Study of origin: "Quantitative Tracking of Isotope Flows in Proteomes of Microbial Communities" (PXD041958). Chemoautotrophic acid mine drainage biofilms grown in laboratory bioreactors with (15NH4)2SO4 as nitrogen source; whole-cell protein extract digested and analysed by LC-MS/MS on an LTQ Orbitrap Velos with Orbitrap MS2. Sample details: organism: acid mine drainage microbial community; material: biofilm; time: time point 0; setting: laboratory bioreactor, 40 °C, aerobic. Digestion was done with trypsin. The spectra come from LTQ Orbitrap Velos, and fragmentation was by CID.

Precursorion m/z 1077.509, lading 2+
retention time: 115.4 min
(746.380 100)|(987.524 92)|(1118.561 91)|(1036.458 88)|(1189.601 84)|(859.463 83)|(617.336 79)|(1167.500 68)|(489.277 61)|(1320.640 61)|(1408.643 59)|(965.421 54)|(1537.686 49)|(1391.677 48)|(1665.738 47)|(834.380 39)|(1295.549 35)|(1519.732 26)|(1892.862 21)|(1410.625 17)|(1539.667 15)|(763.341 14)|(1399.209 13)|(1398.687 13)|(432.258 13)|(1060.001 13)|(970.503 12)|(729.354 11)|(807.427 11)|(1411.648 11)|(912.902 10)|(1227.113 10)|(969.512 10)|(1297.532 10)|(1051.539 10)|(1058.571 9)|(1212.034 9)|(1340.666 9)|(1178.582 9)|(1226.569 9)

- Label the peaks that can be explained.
  y4 (432.258) | y5 (489.277) | y6 (617.336) | y7-NH3 (729.354) | y7 (746.380) | b7 (763.341) | b8 (834.380) | y8 (859.463) | b9 (965.421) | y9-H2O (969.512) | y9-NH3 (970.503) | y9 (987.524) | b10 (1036.458) | y10 (1118.561) | b11 (1167.500) | y11 (1189.601) | b12 (1295.549) | y12 (1320.640) | y13 (1391.677) | b13 (1408.643) | y14 (1519.732) | b14 (1537.686) | b15 (1665.738) | b18 (1892.862)

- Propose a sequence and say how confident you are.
  GAMEVFQAMAMQLEQGGLSR
Chance of being right: 99%
Not ruled out: n/a

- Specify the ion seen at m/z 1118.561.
  What appears at m/z 1118.561 is y10, namely the last 10 residues (MQLEQGGLSR), charge 1+.

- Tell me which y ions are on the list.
  y4, y5, y6, y7, y8, y9, y10, y11, y12, y13 and y14.